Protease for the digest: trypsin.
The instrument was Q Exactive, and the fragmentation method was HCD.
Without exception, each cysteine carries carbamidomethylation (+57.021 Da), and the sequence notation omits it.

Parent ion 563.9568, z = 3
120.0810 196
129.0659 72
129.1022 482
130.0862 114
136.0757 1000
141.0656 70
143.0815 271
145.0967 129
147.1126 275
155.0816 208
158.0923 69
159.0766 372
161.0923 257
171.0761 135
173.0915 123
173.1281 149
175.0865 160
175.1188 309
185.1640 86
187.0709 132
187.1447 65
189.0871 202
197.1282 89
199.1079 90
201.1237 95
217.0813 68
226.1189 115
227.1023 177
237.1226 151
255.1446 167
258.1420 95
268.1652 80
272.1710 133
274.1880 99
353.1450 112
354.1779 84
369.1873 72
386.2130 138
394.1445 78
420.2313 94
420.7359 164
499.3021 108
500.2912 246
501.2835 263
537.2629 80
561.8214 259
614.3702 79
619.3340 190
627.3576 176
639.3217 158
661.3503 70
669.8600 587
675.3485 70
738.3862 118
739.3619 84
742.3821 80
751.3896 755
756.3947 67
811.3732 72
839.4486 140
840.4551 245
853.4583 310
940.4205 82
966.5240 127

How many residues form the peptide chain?
14 residues in total.

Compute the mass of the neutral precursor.
1688.849 Da, from (m/z − 1.00728) × 3.

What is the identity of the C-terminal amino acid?
Arginine (R)

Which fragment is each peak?
y1: 175.1188
y2: 272.1710
y3: 386.2130
y4: 499.3021
y5: 627.3576
y6: 756.3947
y7: 853.4583
y8: 966.5240
y9++: 561.8214
y10++: 619.3340
y11++: 669.8600
y12++: 751.3896
b2: 189.0871
y1-NH3: 158.0923
y2-NH3: 255.1446
y3-NH3: 369.1873
y6-H2O: 738.3862
y6-NH3: 739.3619
y11-NH3++: 661.3503
y12-H2O++: 742.3821
b2-H2O: 171.0761
a2: 161.0923
internal-PE-CO: 199.1079
internal-TD: 217.0813
internal-PE: 227.1023
imm Y: 136.0757

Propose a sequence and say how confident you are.
STYTDRLPEQINPR (prob. 0.99)